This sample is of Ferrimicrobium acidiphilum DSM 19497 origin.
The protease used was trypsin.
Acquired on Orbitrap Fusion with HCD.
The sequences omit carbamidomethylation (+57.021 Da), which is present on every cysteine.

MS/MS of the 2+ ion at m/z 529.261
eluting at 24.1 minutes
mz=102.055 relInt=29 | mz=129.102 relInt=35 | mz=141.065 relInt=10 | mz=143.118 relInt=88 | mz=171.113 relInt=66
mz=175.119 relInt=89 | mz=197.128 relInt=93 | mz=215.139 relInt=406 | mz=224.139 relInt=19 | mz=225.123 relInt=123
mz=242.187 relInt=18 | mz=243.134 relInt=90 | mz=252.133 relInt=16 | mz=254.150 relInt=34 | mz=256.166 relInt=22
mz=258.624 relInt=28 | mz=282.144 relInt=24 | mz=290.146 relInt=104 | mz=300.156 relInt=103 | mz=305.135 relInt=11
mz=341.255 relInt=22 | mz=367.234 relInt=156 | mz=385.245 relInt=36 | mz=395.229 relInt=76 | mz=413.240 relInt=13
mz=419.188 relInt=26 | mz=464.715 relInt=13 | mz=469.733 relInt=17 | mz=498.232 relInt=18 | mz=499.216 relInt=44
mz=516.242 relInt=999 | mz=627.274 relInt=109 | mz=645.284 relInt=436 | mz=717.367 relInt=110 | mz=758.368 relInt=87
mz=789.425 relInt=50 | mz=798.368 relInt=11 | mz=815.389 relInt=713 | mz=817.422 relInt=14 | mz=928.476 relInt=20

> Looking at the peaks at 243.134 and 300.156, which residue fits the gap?
The distance between the peaks is 57.022, which fits the residue mass of glycine (G), 57.021.

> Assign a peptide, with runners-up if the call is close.
ELGLEPEDR
Confidence: almost certain, 99%
Runners-up: nothing close

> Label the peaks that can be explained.
| m/z | ion |
|---|---|
| 102.055 | a1 |
| 143.118 | internal LG-CO |
| 171.113 | internal LG |
| 175.119 | y1 |
| 215.139 | a2 |
| 225.123 | b2-H2O |
| 243.134 | b2 |
| 258.624 | y4++ |
| 282.144 | b3-H2O |
| 290.146 | y2 |
| 300.156 | b3 |
| 385.245 | a4 |
| 395.229 | b4-H2O |
| 413.240 | b4 |
| 419.188 | y3 |
| 498.232 | y4-H2O |
| 499.216 | y4-NH3 |
| 516.242 | y4 |
| 627.274 | y5-H2O |
| 645.284 | y5 |
| 758.368 | y6 |
| 798.368 | y7-NH3 |
| 815.389 | y7 |
| 928.476 | y8 |

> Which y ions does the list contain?
y1, y2, y3, y4, y5, y6, y7 and y8.

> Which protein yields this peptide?
Benzoate--CoA ligase (bclA, A0A0D8FXU4), residues 67 to 75.